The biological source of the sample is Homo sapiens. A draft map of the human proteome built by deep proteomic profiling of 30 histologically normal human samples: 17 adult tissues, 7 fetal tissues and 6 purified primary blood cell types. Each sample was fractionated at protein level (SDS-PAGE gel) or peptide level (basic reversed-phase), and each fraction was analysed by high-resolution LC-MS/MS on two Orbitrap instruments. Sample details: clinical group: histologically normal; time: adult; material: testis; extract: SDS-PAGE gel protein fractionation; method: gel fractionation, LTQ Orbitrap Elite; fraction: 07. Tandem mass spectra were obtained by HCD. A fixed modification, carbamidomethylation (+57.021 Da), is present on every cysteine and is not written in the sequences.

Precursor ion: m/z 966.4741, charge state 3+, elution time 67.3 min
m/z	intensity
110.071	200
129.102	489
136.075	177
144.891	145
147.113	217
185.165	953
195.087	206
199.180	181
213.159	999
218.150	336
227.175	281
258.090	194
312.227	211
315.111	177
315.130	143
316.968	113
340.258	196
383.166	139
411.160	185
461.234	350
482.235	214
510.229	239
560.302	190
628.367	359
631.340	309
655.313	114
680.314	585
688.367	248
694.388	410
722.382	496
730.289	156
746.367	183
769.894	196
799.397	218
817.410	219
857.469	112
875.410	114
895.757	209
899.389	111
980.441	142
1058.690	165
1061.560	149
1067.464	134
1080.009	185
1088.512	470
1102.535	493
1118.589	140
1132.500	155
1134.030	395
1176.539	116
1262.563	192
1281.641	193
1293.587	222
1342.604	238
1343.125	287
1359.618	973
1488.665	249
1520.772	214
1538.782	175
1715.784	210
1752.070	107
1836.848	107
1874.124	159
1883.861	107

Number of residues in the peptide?
27 amino acid residues.

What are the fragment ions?
m/z 147.113: y1+ +K
m/z 218.150: y2+ +A
m/z 461.234: y4+ +NE
m/z 560.302: y5+ +V
m/z 631.340: y6+ +A
m/z 746.367: y7+ +D
m/z 875.410: y8+ +E
m/z 1102.535: y11+ +GGL
m/z 1262.563: y12+ +C
m/z 1359.618: y13+ +P
m/z 680.314: y13++
m/z 1488.665: y14+ +E
m/z 1836.848: y17+ +GYK
m/z 1088.512: y20++ +PLE
m/z 1293.587: y24++
m/z 1343.125: y25++ +V
m/z 895.757: y25+++
m/z 213.159: b2+ +IV
m/z 312.227: b3+ +V
m/z 722.382: b7+
m/z 1061.560: b10+ +PLE
m/z 1118.589: b11+ +G
m/z 1281.641: b12+ +Y
m/z 1538.782: b14+ +KE
m/z 769.894: b14++
m/z 1134.030: b21++
m/z 129.102: y1-H2O+
m/z 1080.009: y20-NH3++
m/z 1176.539: y22-H2O++
m/z 1520.772: b14-H2O+
m/z 185.165: a2+
m/z 694.388: a7+
m/z 195.087: GH internal
m/z 258.090: PC internal
m/z 315.111: PCG internal
m/z 315.130: NEA internal
m/z 411.160: TDGH internal
m/z 688.367: PLEGYK internal
m/z 110.071: immonium H
m/z 136.075: immonium Y

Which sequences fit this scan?
IVVTDGHPLEGYKEPCGGLEDAVNEAK
Reliability: near certain